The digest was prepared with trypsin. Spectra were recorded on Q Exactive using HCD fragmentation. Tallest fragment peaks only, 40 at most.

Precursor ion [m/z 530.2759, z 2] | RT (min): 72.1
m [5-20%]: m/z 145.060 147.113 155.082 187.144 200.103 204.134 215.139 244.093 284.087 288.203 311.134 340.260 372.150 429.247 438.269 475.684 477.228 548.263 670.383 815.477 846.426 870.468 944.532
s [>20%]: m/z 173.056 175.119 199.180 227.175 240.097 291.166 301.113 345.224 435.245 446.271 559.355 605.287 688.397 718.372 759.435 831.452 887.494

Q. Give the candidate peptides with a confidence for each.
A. [Carbamyl]-EQAELTGIR, 0.90

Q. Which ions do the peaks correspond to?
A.
a1	145.060
b1	173.056
y1	175.119
int LT-CO	187.144
int QA	200.103
int LT	215.139
b2-NH3	284.087
y2	288.203
b2	301.113
y3	345.224
b3	372.150
y4-NH3	429.247
y8-H2O++	435.245
y4	446.271
y5	559.355
y6-H2O	670.383
y6	688.397
y7	759.435
y8-NH3	870.468
y8	887.494

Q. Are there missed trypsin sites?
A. Zero missed sites.